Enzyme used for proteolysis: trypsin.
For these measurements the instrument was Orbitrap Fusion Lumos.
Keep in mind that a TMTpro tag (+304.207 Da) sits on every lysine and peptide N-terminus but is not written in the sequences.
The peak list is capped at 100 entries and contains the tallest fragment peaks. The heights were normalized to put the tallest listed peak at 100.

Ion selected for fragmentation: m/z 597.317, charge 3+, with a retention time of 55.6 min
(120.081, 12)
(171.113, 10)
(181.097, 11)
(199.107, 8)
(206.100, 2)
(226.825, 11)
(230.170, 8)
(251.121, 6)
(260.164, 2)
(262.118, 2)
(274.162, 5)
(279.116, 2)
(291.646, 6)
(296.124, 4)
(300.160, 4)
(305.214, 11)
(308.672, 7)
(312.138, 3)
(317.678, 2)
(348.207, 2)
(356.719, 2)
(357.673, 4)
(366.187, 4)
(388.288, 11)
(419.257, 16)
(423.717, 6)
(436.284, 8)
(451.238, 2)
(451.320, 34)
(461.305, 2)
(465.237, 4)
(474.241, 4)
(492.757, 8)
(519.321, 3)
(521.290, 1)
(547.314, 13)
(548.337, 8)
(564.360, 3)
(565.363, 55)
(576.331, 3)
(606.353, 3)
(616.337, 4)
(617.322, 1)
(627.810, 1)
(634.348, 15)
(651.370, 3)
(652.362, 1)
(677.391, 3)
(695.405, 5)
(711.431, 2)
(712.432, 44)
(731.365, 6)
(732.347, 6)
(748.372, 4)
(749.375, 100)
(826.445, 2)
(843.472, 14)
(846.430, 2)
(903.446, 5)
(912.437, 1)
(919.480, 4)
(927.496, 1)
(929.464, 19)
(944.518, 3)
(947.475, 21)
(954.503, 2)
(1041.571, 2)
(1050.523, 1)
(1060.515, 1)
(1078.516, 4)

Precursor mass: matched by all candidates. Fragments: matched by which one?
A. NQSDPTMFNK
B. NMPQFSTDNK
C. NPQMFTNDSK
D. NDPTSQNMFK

NQSDPTMFNK, choice A. Counting the matched b and y ions gives 15 for A, 3 for B, 2 for C and 4 for D.

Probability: 99%
Fragment assignments:
451.320 y1
565.363 y2
712.432 y3
356.719 y3++
843.472 y4
944.518 y5
1041.571 y6
521.290 y6++
419.257 b1
547.314 b2
634.348 b3
749.375 b4
846.430 b5
947.475 b6
1078.516 b7
548.337 y2-NH3
695.405 y3-NH3
348.207 y3-NH3++
826.445 y4-NH3
927.496 y5-NH3
616.337 b3-H2O
617.322 b3-NH3
731.365 b4-H2O
732.347 b4-NH3
929.464 b6-H2O
1060.515 b7-H2O
519.321 a2
606.353 a3
919.480 a6
1050.523 a7
171.113 internal-PT-CO
181.097 internal-PT-H2O
199.107 internal-PT
251.121 internal-MF-CO
262.118 internal-FN
279.116 internal-MF
120.081 Imm-F
305.214 cleaved tag